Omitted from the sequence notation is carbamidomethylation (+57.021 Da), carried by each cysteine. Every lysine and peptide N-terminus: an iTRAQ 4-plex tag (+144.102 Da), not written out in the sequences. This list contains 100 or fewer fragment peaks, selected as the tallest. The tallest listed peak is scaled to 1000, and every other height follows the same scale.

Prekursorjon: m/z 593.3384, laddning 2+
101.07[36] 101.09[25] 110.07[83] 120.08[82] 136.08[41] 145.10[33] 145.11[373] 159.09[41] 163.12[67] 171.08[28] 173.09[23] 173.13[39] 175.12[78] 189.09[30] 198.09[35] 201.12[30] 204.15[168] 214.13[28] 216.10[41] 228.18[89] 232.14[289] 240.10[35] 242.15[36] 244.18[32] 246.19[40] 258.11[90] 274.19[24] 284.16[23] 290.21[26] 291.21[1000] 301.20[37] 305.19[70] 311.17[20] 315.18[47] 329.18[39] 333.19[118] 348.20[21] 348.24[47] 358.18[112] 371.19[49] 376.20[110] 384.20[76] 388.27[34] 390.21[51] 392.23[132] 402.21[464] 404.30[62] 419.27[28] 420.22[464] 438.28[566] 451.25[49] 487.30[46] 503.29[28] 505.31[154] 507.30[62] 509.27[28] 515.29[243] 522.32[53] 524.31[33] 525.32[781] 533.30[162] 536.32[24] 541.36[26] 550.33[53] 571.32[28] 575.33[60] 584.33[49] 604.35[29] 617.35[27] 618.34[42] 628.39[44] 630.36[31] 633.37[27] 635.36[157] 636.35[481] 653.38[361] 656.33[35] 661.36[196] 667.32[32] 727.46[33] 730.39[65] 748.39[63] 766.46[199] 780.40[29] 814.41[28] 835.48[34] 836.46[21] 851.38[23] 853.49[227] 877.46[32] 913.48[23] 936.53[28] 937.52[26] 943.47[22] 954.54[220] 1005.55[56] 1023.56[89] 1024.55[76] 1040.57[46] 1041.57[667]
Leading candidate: STSIQSFK
Match probability: 0.99
Other candidates: n/a
Mods: only the fixed ones | Formula: C47[13C]6H88N12[15N]2O16 | Calculated monoisotopic mass: 1184.6645 Da | Mass error: -1.9 ppm | Intensity explained: 71% | Backbone bonds with an ion: 7 of 7 | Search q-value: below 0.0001 | Protein: Plastin-3 (Pls3, Q99K51) | Neutral mass: 1184.662 Da | Order not fixed by the main ion series: none
What each peak is: 291.21 [y1]; 438.28 [y2]; 525.32 [y3]; 653.38 [y4]; 766.46 [y5]; 853.49 [y6]; 954.54 [y7]; 232.14 [b1]; 333.19 [b2]; 420.22 [b3]; 533.30 [b4]; 661.36 [b5]; 748.39 [b6]; 274.19 [y1-NH3]; 507.30 [y3-H2O]; 635.36 [y4-H2O]; 636.35 [y4-NH3]; 835.48 [y6-H2O]; 836.46 [y6-NH3]; 936.53 [y7-H2O]; 937.52 [y7-NH3]; 315.18 [b2-H2O]; 402.21 [b3-H2O]; 515.29 [b4-H2O]; 730.39 [b6-H2O]; 877.46 [b7-H2O]; 204.15 [a1]; 305.19 [a2]; 392.23 [a3]; 505.31 [a4]; 633.37 [a5]; 584.33 [precursor-H2O^2]; 171.08 [TS-H2O internal]; 173.13 [SI-CO internal]; 189.09 [TS internal]; 198.09 [QS-H2O internal]; 201.12 [SI internal]; 216.10 [QS internal]; 242.15 [IQ internal]; 311.17 [SIQ-H2O internal]; 329.18 [SIQ internal]; 101.07 [imm. Q]; 120.08 [imm. F]; 145.11 [whole tag]

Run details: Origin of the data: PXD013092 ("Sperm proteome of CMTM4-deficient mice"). Sample from Mus musculus. Sample details: material: sperm; itraq mix: Cmtm4 knockout and wild type. Digested with trypsin. The instrument was Q Exactive.